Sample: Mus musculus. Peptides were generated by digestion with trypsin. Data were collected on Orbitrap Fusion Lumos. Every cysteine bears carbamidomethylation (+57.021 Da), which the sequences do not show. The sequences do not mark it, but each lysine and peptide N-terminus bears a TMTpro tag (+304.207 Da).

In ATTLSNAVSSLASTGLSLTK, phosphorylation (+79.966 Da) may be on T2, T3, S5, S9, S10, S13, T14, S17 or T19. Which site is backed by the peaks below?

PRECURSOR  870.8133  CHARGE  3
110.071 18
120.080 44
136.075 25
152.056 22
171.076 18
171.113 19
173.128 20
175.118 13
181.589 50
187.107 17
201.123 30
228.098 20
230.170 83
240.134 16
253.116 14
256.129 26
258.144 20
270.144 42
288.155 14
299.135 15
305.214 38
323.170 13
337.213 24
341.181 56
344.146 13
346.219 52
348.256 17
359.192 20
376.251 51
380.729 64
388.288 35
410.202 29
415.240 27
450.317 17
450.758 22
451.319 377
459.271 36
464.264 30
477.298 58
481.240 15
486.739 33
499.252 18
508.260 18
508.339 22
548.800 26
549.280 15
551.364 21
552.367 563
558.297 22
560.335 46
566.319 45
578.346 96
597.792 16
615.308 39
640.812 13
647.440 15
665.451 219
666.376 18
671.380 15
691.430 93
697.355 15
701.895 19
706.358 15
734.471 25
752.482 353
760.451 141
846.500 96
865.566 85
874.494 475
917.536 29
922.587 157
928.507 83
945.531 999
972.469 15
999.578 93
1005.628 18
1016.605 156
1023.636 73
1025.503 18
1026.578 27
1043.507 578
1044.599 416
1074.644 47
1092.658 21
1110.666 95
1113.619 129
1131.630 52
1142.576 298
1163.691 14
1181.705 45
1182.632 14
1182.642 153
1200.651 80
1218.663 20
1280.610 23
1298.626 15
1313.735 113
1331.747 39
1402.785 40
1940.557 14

On the basis of b3 at 578.346 and b4 at 691.430, the site that fits is S5, not T3. Putting the modification on S5 matches b2 at 477.298, b3 at 578.346 and b4 at 691.430; putting it on T2 does not. b6 at 972.469, b7 at 1043.507 and b8 at 1142.576 can be matched with the modification on S5, but not with it on S9. Site = S5; peptide = ATTLS[+79.9663]NAVSSLASTGLSLTK.

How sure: 99%
Fragment matches: 171.113 [internal AV]; 173.128 [internal SL-CO]; 187.107 [internal VS]; 201.123 [internal SL]; 240.134 [internal AVS-H2O]; 258.144 [internal AVS]; 270.144 [internal SSL-H2O]; 288.155 [internal SSL]; 305.214 [cleaved tag]; 348.256 [a1]; 359.192 [internal SSLA]; 376.251 [b1]; 451.319 [y1]; 477.298 [b2]; 552.367 [y2]; 560.335 [b3-H2O]; 578.346 [b3]; 647.440 [y3-H2O]; 665.451 [y3]; 691.430 [b4]; 734.471 [y4-H2O]; 752.482 [y4]; 760.451 [b5-H3PO4]; 865.566 [y5]; 874.494 [b6-H3PO4]; 922.587 [y6]; 945.531 [b7-H3PO4]; 972.469 [b6]; 1005.628 [y7-H2O]; 1023.636 [y7]; 1025.503 [b7-H2O]; 1043.507 [b7]; 1044.599 [b8-H3PO4]; 1092.658 [y8-H2O]; 1110.666 [y8]; 1131.630 [b9-H3PO4]; 1142.576 [b8]; 1163.691 [y9-H2O]; 1181.705 [y9]; 1218.663 [b10-H3PO4]; 1298.626 [b10-H2O]; 1331.747 [b11-H3PO4]; 1402.785 [b12-H3PO4]